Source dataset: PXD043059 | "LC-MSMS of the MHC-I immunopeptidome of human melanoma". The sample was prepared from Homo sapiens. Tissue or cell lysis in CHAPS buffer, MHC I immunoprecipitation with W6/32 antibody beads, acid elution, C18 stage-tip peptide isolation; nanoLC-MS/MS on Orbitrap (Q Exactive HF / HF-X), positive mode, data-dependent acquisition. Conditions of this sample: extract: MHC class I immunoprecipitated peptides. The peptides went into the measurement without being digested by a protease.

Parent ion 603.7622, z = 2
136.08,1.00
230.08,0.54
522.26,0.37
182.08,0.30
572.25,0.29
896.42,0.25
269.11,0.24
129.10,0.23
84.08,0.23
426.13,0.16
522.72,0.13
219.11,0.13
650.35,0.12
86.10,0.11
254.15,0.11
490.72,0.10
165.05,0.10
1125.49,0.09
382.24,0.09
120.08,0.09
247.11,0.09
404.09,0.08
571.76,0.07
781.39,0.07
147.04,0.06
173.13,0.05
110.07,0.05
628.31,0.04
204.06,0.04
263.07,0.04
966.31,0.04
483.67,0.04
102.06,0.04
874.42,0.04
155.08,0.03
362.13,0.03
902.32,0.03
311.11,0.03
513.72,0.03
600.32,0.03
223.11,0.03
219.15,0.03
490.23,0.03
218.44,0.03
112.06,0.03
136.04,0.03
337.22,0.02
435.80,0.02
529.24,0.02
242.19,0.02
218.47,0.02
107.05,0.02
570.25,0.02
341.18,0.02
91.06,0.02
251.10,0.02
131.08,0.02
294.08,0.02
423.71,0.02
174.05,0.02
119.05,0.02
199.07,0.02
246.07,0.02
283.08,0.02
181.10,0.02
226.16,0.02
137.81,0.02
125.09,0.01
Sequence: YM[Oxidation]DMKPGVSY 99%
Precursor mass error: +0.1 ppm
Bonds covered: 6 of 9
Neutral mass: 1205.510 Da
Stretches of unproven order: Y1-M2, P6-V8
Fragment annotation:
  84.08 imm. K-NH3
  136.08 imm. Y
  155.08 internal PG
  182.08 y_1+
  226.16 internal KP
  247.11 b_2-CH4SO+
  251.10 y_2-H2O+
  254.15 internal PGV
  263.07 internal M[Oxidation]D
  269.11 y_2+
  311.11 b_2+
  341.18 internal PGVS
  362.13 b_3-CH4SO+
  382.24 internal KPGV
  426.13 b_3+
  513.72 y_9-NH3++
  522.26 y_5+
  650.35 y_6+
  781.39 y_7+
  896.42 y_8+